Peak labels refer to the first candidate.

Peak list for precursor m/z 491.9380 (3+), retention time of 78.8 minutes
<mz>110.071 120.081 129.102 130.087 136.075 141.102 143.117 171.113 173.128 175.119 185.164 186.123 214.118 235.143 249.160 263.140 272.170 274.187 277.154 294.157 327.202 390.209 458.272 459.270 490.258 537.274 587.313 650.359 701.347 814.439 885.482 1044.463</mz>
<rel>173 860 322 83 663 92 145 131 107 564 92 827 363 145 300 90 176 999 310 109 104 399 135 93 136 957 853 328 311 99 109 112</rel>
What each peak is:
175.119 → y1
274.187 → y2
587.313 → y5
294.157 → y5^2
701.347 → y6
814.439 → y7
885.482 → y8
214.118 → b2
327.202 → b3
490.258 → b4
186.123 → a2
143.117 → internal-VA-28
171.113 → internal-VA
235.143 → internal-YV-28
249.160 → internal-LY-28
263.140 → internal-YV
277.154 → internal-LY
136.075 → Y immonium
Suggested sequence: NVLYVALNPTDVR (firm, 99%)
Mods: none
Chemical formula: C66H108N18O20
Theoretical neutral mass: 1472.7987 Da
Intensity explained: 61%
Backbone bonds with an ion: 9 of 12
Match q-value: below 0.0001
Source protein: YitT family protein (IGS65_007270, A0AAX1K177)
Location: 240-252
Species: Streptococcus mutans

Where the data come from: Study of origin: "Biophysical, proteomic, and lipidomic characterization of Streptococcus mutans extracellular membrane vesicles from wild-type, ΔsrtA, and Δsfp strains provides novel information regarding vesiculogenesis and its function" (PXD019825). Source species: Streptococcus mutans serotype C. Digestion was done with trypsin. The data come from Q Exactive HF.